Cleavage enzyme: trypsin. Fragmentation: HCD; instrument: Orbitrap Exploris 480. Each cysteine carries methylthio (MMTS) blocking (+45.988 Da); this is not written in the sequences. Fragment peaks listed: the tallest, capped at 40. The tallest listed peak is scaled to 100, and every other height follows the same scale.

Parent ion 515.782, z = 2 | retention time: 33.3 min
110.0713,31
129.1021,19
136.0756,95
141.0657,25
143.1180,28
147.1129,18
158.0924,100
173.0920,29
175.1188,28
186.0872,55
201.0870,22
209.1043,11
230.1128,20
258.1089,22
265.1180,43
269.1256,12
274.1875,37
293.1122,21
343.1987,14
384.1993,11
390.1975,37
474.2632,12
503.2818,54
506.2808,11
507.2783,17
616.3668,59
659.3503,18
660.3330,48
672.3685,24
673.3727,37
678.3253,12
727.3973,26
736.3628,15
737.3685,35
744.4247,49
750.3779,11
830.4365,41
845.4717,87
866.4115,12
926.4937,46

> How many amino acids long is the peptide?
9 residues long.

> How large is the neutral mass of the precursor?
Mass (neutral) 1029.549 Da, computed as (m/z − 1.00728) × 2.

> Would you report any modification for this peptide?
No reportable modification.

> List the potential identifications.
NATQILNEK
Probability: 0.99

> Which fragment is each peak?
- 158.09: a2
- 845.47: y7
- 616.37: y5
- 186.09: b2
- 503.28: y4
- 744.42: y6
- 390.20: y3
- 727.40: y6-NH3
- 129.10: y1-H2O
- 147.11: y1
- 343.20: int(TQI)
- 269.13: b3-H2O